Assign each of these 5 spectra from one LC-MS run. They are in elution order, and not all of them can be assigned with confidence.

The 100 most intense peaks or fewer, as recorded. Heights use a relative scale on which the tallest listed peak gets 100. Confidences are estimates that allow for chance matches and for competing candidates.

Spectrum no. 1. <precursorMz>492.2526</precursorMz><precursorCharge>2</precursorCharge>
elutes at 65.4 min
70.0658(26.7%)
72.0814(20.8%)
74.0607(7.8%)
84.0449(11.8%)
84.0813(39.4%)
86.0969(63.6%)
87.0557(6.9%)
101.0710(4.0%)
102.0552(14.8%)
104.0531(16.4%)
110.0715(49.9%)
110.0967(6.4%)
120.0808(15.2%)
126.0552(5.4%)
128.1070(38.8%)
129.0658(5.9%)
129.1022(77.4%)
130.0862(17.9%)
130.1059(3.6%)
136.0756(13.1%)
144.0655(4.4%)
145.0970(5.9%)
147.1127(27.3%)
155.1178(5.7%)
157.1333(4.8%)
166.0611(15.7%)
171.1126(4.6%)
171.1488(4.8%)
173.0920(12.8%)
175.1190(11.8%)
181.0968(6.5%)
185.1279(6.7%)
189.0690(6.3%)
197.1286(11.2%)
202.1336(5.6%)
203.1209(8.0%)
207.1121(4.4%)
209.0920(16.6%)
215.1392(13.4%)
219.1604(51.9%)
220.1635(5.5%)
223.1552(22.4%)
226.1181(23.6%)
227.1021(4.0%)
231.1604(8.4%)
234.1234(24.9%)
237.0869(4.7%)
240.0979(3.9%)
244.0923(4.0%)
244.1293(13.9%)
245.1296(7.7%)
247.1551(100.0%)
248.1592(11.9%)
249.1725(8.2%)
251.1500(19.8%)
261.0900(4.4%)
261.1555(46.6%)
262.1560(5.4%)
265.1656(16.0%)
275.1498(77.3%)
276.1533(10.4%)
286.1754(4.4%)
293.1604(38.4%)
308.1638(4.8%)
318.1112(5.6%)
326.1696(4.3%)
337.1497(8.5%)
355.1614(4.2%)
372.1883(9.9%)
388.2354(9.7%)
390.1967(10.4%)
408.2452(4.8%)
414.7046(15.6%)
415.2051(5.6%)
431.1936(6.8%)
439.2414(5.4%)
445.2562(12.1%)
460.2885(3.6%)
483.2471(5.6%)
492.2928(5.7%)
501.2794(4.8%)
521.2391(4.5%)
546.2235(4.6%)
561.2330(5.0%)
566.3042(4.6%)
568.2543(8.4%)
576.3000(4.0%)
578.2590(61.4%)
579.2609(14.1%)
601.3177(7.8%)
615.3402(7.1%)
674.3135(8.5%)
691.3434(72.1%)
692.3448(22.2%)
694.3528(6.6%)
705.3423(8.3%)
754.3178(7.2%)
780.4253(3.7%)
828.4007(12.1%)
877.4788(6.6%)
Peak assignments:
ion	m/z
immonium E-H2O	84.0449
immonium K-NH3	84.0813
immonium L/I	86.0969
immonium N	87.0557
immonium E	102.0552
immonium M	104.0531
immonium H	110.0715
a1	128.1070
y1-H2O	129.1022
y1-NH3	130.0862
y1-H2O isotope	130.1059
y1	147.1127
internal IG	171.1126
internal GM	189.0690
internal HI-CO	223.1552
internal EN	244.0923
y2-NH3	244.1293
internal HI	251.1500
internal ME	261.0900
y2	261.1555
y2 isotope	262.1560
a2	265.1656
b2-H2O	275.1498
b2-H2O isotope	276.1533
b2	293.1604
internal GME	318.1112
y3-H2O	372.1883
b3-H2O	388.2354
y3	390.1967
y7++	414.7046
y7++ isotope	415.2051
internal IGME	431.1936
b4-H2O	445.2562
p-H2O++	483.2471
y4	521.2391
y5-NH3	561.2330
b5-H2O	576.3000
y5	578.2590
y5 isotope	579.2609
y6-NH3	674.3135
y6	691.3434
y6 isotope	692.3448
b6-H2O	705.3423
y7	828.4007
Likeliest peptide: (ac)-LHIGMENK, probability 90%

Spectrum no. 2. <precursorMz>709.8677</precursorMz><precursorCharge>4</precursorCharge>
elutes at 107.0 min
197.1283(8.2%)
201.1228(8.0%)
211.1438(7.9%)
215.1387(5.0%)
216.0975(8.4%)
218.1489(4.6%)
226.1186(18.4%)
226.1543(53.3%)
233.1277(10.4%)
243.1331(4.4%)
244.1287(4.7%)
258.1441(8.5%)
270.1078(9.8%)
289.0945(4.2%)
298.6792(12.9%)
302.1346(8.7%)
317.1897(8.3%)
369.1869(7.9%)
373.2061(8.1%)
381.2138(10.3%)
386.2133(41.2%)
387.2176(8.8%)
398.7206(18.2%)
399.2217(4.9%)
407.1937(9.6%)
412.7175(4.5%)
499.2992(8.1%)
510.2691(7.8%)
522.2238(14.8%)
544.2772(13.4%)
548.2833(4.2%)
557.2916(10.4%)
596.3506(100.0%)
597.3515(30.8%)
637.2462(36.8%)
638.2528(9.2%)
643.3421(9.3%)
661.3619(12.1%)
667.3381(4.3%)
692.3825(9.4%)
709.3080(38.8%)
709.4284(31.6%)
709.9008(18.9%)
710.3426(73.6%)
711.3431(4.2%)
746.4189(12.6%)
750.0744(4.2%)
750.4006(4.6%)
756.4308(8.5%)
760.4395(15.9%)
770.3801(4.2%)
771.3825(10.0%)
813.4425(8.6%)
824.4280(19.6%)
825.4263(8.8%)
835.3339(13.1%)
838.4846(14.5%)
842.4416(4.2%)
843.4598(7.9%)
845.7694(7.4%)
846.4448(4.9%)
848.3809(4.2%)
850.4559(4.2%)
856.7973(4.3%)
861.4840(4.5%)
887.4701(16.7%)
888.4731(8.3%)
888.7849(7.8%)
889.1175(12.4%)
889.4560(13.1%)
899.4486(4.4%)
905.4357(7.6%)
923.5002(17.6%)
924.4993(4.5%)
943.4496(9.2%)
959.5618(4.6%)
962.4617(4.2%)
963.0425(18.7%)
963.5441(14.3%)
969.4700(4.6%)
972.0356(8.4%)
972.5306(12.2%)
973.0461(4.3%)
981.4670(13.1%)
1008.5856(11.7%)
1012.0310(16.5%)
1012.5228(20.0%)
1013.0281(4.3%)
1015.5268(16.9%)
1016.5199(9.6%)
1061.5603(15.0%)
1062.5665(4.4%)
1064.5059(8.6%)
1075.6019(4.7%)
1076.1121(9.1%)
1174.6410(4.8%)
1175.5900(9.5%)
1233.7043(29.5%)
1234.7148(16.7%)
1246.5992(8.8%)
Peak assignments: no assignments
Likeliest peptide: none found

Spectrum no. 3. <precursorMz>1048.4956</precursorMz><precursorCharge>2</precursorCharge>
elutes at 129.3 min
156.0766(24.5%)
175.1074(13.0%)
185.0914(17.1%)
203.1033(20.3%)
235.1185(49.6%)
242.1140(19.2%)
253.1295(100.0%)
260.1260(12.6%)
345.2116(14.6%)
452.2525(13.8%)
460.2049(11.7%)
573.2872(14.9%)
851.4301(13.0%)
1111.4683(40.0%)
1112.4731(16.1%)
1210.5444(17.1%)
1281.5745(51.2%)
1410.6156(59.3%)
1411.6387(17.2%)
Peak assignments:
ion	m/z
a2	175.1074
b2-H2O	185.0914
b2	203.1033
y4	452.2525
b4	460.2049
b5	573.2872
y10	1111.4683
y10 isotope	1112.4731
y11	1210.5444
y12	1281.5745
y13	1410.6156
Likeliest peptide: TTEQLIEAVN(-nh3)NGDFEAYAK, probability 20%; alternatively TTEQLIEAVNN(-nh3)GDFEAYAK, probability 20%
The peaks do not settle the modification site.

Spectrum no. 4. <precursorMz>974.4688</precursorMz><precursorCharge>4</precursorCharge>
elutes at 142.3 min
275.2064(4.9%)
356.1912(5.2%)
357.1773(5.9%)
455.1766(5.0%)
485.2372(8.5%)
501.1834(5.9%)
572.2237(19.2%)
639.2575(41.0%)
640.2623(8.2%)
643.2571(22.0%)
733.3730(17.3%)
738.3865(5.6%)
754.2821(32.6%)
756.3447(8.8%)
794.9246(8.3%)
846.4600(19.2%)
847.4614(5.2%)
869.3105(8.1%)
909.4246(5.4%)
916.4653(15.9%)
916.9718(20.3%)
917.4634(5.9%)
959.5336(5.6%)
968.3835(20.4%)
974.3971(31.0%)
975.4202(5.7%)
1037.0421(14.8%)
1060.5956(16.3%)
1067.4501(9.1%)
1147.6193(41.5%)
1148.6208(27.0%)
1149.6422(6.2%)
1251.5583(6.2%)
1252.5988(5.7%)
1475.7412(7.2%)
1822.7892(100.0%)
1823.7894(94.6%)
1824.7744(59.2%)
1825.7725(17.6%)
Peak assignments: no assignments
Likeliest peptide: no peptide assigned

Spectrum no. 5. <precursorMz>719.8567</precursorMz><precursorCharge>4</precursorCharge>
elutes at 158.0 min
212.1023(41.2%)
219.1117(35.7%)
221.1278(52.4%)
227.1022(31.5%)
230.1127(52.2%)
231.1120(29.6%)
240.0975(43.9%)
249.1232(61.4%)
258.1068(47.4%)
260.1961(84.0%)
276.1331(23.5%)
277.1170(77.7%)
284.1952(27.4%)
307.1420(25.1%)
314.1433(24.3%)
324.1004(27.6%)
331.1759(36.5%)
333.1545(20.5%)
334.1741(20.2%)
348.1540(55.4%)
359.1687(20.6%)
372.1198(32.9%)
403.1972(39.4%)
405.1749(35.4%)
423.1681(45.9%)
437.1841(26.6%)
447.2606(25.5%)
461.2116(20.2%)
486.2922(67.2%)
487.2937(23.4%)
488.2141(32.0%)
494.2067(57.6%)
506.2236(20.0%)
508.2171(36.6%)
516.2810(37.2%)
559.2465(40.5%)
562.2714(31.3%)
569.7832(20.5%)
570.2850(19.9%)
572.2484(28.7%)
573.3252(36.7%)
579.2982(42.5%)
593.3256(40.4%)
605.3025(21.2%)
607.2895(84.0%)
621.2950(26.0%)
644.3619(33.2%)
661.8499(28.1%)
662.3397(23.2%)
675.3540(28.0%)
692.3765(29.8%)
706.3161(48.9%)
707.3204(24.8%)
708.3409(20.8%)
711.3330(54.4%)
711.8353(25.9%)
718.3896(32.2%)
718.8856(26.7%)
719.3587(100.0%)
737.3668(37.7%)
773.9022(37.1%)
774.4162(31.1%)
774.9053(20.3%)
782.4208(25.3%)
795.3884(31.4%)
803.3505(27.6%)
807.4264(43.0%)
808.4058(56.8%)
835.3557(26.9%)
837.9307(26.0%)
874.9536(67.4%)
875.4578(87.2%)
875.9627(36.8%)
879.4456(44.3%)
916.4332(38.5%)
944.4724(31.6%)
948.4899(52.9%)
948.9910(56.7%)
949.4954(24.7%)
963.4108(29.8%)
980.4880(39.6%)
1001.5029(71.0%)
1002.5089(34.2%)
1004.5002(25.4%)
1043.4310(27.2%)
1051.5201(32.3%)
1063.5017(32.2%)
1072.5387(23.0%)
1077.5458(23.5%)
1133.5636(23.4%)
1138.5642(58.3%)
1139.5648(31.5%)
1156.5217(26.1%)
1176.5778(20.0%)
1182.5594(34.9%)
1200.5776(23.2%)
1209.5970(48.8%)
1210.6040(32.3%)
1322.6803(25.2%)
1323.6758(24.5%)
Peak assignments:
ion	m/z
b3-H2O	212.1023
b3	230.1127
y2	260.1961
internal GQQ	314.1433
internal QFG	333.1545
internal FQ(deam)A	348.1540
b4-H2O	359.1687
internal FEQ	405.1749
internal QFGQ	461.2116
y4	486.2922
y4 isotope	487.2937
b5-H2O	488.2141
b5	506.2236
b6-H2O	559.2465
y10++	569.7832
y10++ isotope	570.2850
y5	573.3252
y11++	605.3025
y6	644.3619
y12++	661.8499
y18+++	675.3540
b7-H2O	706.3161
b7-H2O isotope	707.3204
y14-NH3++	773.9022
y14++	782.4208
y7	807.4264
b8-H2O	835.3557
y15-NH3++	837.9307
y16++	874.9536
y16++ isotope	875.4578
y16++ 2nd isotope	875.9627
y8	944.4724
y17++	948.4899
y17++ isotope	948.9910
y17++ 2nd isotope	949.4954
b9-H2O	963.4108
y9	1001.5029
y9 isotope	1002.5089
y10	1138.5642
y10 isotope	1139.5648
y11	1209.5970
y11 isotope	1210.6040
y12	1322.6803
y12 isotope	1323.6758
Likeliest peptide: AGTFQ(deam)AFEQFGQQLLAHGHYASPEIK, probability 95%

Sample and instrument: The sample originates from Mus musculus. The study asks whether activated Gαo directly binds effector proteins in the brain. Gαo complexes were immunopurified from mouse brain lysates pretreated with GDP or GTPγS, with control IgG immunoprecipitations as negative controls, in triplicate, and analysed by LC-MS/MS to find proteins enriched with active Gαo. Conditions of this sample: material: whole brain lysate immunoprecipitate; treatment: anti-Gαo IP, GDP; dose: 100 µM nucleotide; extract: gel plug in-gel tryptic digest. Digestion enzyme: trypsin. MS/MS acquired on Q Exactive Plus.